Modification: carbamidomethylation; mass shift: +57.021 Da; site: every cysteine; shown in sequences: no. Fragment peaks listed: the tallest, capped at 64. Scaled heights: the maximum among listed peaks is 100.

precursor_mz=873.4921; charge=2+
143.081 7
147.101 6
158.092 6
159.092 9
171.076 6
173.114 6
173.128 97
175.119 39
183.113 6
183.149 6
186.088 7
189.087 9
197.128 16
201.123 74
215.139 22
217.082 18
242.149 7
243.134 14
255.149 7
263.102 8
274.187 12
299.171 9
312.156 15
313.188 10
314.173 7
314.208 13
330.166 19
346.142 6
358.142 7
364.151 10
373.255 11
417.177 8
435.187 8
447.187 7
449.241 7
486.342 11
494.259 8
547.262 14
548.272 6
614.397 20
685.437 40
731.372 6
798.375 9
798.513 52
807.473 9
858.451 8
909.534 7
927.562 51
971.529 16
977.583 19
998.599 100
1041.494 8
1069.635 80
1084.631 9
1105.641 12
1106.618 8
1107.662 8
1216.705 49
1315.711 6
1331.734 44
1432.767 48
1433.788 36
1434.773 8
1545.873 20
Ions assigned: {"AA internal": 143.081, "y1-NH3": 158.092, "a2": 173.128, "y1": 175.119, "b2-H2O": 183.113, "TD-CO internal": 189.087, "LT-H2O internal": 197.128, "b2": 201.123, "LT internal": 215.139, "TD internal": 217.082, "QL internal": 242.149, "EL internal": 243.134, "DF internal": 263.102, "y2": 274.187, "LTD-H2O internal": 312.156, "LAQ internal": 313.188, "AEL internal": 314.173, "b3": 314.208, "LTD internal": 330.166, "TDF-H2O internal": 346.142, "TDF internal": 364.151, "y3": 373.255, "TDFA internal": 435.187, "y4": 486.342, "y5": 614.397, "y6": 685.437, "y7": 798.513, "y8": 927.562, "y9": 998.599, "y10": 1069.635, "y11": 1216.705, "y12": 1331.734, "y13": 1432.767, "y14": 1545.873}
Likeliest peptide: TVLTDFAAELAQLVVR - 99%
Modifications: none
Elemental formula: C79H132N20O24
Calculated monoisotopic mass: 1744.9723 Da
Share of listed intensity explained: 77%
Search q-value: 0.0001
Protein: Arginine biosynthesis bifunctional protein ArgJ, mitochondrial (MMYC01_207976, A0A175VVU7)
Protein positions: 309-324

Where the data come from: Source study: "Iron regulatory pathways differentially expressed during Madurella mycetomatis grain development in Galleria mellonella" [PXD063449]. The sample was prepared from Madurella mycetomatis. Enzyme used for proteolysis: trypsin. Instrument used: Q Exactive. Fragmentation used: HCD.